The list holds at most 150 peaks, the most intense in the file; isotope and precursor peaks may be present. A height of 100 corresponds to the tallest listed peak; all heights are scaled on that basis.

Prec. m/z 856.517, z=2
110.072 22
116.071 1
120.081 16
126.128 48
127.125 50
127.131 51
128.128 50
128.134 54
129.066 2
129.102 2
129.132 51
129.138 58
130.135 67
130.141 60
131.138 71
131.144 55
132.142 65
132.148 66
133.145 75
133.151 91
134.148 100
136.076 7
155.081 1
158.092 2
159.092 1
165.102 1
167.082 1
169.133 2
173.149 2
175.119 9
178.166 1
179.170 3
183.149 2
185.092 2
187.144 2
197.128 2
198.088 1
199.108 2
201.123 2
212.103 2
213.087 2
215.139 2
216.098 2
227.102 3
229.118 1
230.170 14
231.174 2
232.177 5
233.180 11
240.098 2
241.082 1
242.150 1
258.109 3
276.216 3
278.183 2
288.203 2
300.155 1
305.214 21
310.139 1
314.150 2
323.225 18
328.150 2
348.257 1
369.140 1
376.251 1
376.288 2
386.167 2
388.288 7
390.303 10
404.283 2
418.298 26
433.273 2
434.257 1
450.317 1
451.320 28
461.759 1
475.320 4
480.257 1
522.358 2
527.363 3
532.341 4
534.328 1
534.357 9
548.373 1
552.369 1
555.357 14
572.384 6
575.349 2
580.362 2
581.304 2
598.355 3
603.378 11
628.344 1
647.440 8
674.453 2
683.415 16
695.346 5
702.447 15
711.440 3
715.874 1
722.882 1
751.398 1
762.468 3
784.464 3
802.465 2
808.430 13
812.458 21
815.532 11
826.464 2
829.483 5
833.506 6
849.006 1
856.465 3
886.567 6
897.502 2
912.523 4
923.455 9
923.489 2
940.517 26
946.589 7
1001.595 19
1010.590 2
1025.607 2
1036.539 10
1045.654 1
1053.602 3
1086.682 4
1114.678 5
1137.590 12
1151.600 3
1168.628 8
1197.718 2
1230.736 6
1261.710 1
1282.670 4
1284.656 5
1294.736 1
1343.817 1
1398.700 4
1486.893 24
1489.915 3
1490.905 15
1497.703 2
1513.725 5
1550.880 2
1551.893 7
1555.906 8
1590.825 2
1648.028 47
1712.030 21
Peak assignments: 451.320 [y1 +K(tmtpro)], 598.355 [y2 +M(ox)], 711.440 [y3 +I], 826.464 [y4 +D], 897.502 [y5 +A], 1010.590 [y6 +L], 1294.736 [y10], 418.298 [b1 +(tmtpro)-L], 475.320 [b2 +G], 532.341 [b3 +G], 603.378 [b4 +A], 702.447 [b5 +V], 815.532 [b6 +L], 886.567 [b7 +A], 1001.595 [b8 +D], 1114.678 [b9 +I], 1261.710 [b10 +M(ox)], 534.357 [y2-64], 647.440 [y3-64], 762.468 [y4-64], 833.506 [y5-64], 946.589 [y6-64], 1045.654 [y7-64], 1230.736 [y10-64], 1197.718 [b10-64], 390.303 [a1], 674.453 [a5], 1086.682 [a9], 1712.030 [precursor], 300.155 [int. LAD], 305.214 [cleaved tag], 126.128 [reporter], 127.125 [reporter], 127.131 [reporter], 128.128 [reporter], 128.134 [reporter], 129.132 [reporter], 129.138 [reporter], 130.135 [reporter], 130.141 [reporter], 131.138 [reporter], 131.144 [reporter], 132.142 [reporter], 132.148 [reporter], 133.145 [reporter], 133.151 [reporter], 134.148 [reporter]
Suggested sequence: (tmtpro)-LGGAVLADIM(ox)K(tmtpro) (very high)
Modifications: a TMTpro tag on the N-terminus, oxidation on M10 and a TMTpro tag on K11
Elemental formula: C64[13C]14H136N14[15N]4O21S
Theoretical neutral mass: 1711.0199 Da
Backbone bonds with an ion: 10 of 10
Precursor neutral mass: 1711.019 Da
Cleavage: one end was not made by the enzyme
Order not fixed by the main ion series: none

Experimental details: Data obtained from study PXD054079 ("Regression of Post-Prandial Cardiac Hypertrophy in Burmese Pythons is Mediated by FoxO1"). Sample organism: Python bivittatus. Experimental condition: material: heart ventricle tissue; mixed: pooled feeding timepoints (TMT multiplex). Enzyme used for proteolysis: trypsin. Instrument = Q Exactive HF-X. Fragments with a clear isotope pattern were recalculated as singly charged ions.